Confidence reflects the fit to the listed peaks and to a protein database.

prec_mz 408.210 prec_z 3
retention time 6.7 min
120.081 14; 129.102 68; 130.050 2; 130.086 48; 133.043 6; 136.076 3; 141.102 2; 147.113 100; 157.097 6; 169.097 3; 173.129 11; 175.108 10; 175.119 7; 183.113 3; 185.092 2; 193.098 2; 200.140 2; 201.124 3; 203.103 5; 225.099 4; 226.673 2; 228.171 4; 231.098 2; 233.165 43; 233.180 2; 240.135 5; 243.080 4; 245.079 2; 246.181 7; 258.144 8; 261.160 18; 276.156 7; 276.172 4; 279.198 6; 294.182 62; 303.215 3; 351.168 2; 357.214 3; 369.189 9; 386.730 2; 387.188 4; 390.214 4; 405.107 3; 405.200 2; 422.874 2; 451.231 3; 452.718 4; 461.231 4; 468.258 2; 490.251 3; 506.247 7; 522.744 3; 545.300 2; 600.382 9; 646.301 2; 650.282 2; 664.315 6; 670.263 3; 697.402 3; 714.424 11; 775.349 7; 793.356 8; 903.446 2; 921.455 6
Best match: TTVKESATEEK
Certainty: 0.99
Alternatives: none found
Intensity explained: 51%; Backbone bonds with an ion: 8 of 10; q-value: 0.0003; From protein: Dynactin subunit 2 (DCTN2, Q13561); Protein positions: 122-132; Measured neutral mass: 1221.608 Da; Order taken from the database: S6-A7
Marked peaks:
y1-18	129.102
y1-17	130.086
y1	147.113
a2	175.108
b2-18	185.092
b2	203.103
y2-18	258.144
y2	276.156
int(VKE)	357.214
y3-18	387.188
y3	405.200
y8-17^2+	452.718
y8^2+	461.231
y4	506.247
y6-18	646.301
y6	664.315
y7-18	775.349
y7	793.356
y8-18	903.446
y8	921.455

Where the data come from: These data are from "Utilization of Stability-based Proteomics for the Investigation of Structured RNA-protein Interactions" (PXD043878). Taxonomy: Homo sapiens. Sample conditions: strain: LNCaP; material: nuclear lysate. Protein digestion was performed with trypsin. Acquired on Orbitrap Exploris 480 with HCD.